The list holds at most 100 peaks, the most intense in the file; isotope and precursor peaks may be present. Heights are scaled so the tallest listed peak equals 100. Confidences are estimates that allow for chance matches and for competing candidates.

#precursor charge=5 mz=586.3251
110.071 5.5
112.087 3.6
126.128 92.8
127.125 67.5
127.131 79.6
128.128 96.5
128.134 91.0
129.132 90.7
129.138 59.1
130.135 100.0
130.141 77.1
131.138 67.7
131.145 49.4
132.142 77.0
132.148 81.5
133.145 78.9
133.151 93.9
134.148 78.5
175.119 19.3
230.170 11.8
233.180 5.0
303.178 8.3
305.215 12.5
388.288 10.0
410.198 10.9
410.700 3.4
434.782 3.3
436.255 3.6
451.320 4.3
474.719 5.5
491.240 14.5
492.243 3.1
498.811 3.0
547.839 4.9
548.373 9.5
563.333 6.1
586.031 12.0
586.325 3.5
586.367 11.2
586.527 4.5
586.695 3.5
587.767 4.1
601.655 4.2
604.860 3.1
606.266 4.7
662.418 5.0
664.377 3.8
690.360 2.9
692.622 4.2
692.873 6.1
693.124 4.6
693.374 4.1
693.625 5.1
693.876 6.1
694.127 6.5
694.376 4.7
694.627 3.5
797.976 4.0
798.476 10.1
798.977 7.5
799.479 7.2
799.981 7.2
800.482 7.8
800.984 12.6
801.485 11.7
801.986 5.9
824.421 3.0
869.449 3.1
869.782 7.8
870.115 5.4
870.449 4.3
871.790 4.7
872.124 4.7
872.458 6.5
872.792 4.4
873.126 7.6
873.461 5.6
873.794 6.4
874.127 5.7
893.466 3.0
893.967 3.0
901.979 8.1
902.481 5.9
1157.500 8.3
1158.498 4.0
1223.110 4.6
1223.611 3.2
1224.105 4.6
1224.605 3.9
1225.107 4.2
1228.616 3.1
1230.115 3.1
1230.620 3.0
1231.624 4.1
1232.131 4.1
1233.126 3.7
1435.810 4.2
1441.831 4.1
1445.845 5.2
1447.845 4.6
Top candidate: [TMTpro]-MK[TMTpro]QEPVK[TMTpro]PEEGRDMANR (99%)
Modified residues: a TMTpro tag on the N-terminus, a TMTpro tag on K2 and a TMTpro tag on K7
Calculated monoisotopic mass: 2926.5939 Da
Mass error: -1.6 ppm
Share of listed intensity explained: 80%
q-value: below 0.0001
Source protein: Transforming protein RhoA (RHOA, P61586)
Protein's organism: Homo sapiens
Neutral mass: 2926.589 Da
Order taken from the database: P5-E9, G11-R12, M14-N16
Ions assigned: reporter = 130.135 | reporter = 128.128 | reporter = 133.151 | reporter = 126.128 | reporter = 128.134 | reporter = 129.132 | reporter = 132.148 | reporter = 127.131 | reporter = 133.145 | reporter = 134.148 | reporter = 130.141 | reporter = 132.142 | reporter = 131.138 | reporter = 127.125 | reporter = 129.138 | reporter = 131.145 | y1 = 175.119 | y4 = 491.240 | tag ion = 305.215 | y7++ = 410.198 | y10-NH3 = 1157.500 | y13++ = 901.979 | b4++ = 563.333 | y13++ isotope = 902.481 | y8++ = 474.719 | y5 = 606.266 | prec^5 isotope = 586.527 | y13+++ = 601.655 | y10-NH3 isotope = 1158.498 | imm(R-NH3) = 112.087 | b1 = 436.255 | prec^5 = 586.325 | y7++ isotope = 410.700 | b2++ = 434.782 | y4 isotope = 492.243 | b3++ = 498.811 | y13-NH3++ = 893.466 | y13-NH3++ isotope = 893.967

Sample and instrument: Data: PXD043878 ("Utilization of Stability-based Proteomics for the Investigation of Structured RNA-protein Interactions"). The material is from Homo sapiens. Sample conditions: strain: LNCaP; material: nuclear lysate. The protease used was trypsin. Spectra from Orbitrap Exploris 480, fragmentation method HCD.